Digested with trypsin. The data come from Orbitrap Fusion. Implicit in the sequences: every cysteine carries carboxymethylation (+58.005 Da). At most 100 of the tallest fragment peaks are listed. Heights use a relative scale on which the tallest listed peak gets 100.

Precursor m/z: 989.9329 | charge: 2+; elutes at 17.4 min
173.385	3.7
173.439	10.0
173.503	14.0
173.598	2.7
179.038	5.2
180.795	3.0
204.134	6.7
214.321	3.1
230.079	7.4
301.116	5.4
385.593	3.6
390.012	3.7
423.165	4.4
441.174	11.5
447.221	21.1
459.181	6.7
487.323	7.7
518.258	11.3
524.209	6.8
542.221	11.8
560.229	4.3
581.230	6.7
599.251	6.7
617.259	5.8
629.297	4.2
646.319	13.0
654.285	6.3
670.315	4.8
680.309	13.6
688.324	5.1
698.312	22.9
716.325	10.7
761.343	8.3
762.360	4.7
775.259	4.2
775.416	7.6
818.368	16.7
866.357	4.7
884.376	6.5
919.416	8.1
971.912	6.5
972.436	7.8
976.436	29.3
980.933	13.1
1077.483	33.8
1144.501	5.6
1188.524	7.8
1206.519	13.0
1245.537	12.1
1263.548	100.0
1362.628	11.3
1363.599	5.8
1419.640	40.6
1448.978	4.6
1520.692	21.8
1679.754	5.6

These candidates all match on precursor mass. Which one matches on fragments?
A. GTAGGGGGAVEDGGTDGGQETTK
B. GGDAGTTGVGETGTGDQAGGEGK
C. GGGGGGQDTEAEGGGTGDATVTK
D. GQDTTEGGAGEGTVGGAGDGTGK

It is B, GGDAGTTGVGETGTGDQAGGEGK. Compare the matched b and y ions: 3 for A, 20 for B, 0 for C and 2 for D.

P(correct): 0.99
Peak annotations: 204.13 = y2; 230.08 = b3; 301.12 = b4; 441.17 = b6-H2O; 447.22 = y5; 459.18 = b6; 518.26 = y6; 542.22 = b7-H2O; 560.23 = b7; 599.25 = b8-H2O; 617.26 = b8; 629.30 = y7-NH3; 646.32 = y7; 688.32 = a9; 698.31 = b9-H2O; 716.33 = b9; 761.34 = y8; 818.37 = y9; 884.38 = b11-H2O; 919.42 = y10; 976.44 = y11; 980.93 = precursor-H2O²⁺; 1077.48 = y12; 1188.52 = y13-H2O; 1206.52 = y13; 1245.54 = y14-H2O; 1263.55 = y14; 1362.63 = y15; 1419.64 = y16; 1520.69 = y17